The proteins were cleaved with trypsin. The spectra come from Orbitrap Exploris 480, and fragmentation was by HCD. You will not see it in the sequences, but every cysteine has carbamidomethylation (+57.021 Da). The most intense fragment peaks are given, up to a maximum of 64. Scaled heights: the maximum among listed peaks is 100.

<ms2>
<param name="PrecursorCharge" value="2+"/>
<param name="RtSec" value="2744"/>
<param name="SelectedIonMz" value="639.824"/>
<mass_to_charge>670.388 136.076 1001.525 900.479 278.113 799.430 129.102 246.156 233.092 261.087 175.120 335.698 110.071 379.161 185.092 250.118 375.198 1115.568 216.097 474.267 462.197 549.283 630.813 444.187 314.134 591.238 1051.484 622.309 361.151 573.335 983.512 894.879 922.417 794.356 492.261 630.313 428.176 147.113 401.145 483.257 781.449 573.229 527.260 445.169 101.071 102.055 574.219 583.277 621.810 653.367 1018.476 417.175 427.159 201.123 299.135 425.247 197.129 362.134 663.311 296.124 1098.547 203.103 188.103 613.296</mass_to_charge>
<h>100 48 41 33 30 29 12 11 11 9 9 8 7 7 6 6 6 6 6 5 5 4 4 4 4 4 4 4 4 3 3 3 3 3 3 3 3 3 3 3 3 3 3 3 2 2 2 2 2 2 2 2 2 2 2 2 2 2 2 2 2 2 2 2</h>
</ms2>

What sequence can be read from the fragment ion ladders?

With a charge of 2+, the precursor at m/z 639.824 amounts to 1277.633 Da as a neutral molecule.

y series, C-terminal end first, starting from the mass of water plus a proton (19.018):
y1 175.120: +156.102 = R
y2 246.156: +71.036 = A
y3 375.198: +129.042 = E
y4 474.267: +99.069 = V
y5 573.335: +99.068 = V
y6 670.388: +97.053 = P
y7 799.430: +129.042 = E
y8 900.479: +101.049 = T
y9 1001.525: +101.046 = T
y10 1115.568: +114.043 = N
Gap from the last y ion to MH+: 163.07 = Y

From a start of one proton (1.007), the b ions read from the N-terminal end:
b2 278.113: +277.106 = a gap consistent with N + Y
b3 379.161: +101.048 = T

Matched to YNTTEPVVEAR, 1277.625 Da calc.

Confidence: 90%
Matched peaks: 670.388 -> y6; 136.076 -> immonium Y; 1001.525 -> y9; 900.479 -> y8; 278.113 -> b2; 799.430 -> y7; 246.156 -> y2; 261.087 -> b2-NH3; 175.120 -> y1; 335.698 -> y6++; 379.161 -> b3; 185.092 -> internal TT-H2O; 250.118 -> a2; 375.198 -> y3; 1115.568 -> y10; 216.097 -> internal NT; 474.267 -> y4; 462.197 -> b4-H2O; 549.283 -> y10-H2O++; 630.813 -> p-H2O++; 591.238 -> b5-H2O; 361.151 -> b3-H2O; 573.335 -> y5; 983.512 -> y9-H2O; 492.261 -> y9-H2O++; 102.055 -> immonium E; 653.367 -> y6-NH3; 197.129 -> internal PV; 362.134 -> b3-NH3; 1098.547 -> y10-NH3; 203.103 -> internal TT; 188.103 -> internal NT-CO